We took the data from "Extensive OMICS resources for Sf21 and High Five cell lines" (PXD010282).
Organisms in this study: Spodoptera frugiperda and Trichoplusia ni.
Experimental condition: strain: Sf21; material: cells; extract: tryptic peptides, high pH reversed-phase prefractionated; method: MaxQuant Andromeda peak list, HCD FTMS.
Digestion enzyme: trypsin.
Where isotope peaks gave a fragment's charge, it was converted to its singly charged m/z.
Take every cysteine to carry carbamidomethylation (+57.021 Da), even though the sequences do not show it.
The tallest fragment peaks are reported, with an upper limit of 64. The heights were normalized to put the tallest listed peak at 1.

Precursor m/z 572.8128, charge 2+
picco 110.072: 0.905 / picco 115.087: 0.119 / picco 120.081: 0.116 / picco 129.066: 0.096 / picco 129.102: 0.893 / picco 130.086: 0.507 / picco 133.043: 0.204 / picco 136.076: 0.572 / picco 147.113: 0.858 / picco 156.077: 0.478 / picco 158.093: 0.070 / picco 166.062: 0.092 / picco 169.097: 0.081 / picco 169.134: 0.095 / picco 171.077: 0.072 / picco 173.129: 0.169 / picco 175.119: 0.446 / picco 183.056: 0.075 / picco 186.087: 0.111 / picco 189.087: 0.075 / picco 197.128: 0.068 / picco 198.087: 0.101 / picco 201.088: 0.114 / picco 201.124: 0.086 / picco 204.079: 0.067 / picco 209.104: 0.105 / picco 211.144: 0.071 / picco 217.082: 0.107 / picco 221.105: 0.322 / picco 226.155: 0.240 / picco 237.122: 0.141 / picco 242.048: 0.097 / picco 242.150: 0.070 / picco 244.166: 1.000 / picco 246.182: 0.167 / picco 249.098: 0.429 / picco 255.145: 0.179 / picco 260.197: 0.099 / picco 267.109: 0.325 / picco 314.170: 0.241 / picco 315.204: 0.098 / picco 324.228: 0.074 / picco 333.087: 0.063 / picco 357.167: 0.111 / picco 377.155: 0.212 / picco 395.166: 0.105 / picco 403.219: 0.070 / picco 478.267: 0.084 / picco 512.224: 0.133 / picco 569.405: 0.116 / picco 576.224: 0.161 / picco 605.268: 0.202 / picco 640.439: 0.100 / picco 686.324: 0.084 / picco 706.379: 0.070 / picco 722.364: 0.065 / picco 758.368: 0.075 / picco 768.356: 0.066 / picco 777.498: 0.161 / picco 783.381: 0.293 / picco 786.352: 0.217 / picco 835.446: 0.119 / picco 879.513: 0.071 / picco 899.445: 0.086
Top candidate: YGM(+15.99)HAPLLVK
ID confidence: 99%
Modifications: oxidation on M3
Chemical formula: C53H85N13O13S
Calculated monoisotopic mass: 1143.6111 Da
Intensity explained: 39%
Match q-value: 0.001
Measured neutral mass: 1143.611 Da
Marked peaks: y1 (147.113), y2 (246.182), y5 (569.405), y6 (640.439), y7 (777.498), b5 (576.224), b8 (899.445), y1-H2O (129.102), y1-NH3 (130.086), b5-CH4SO (512.224), b7-CH4SO (722.364), b7-H2O (768.356), b8-CH4SO (835.446), internal PLL (324.228), immonium H (110.072), immonium Y (136.076)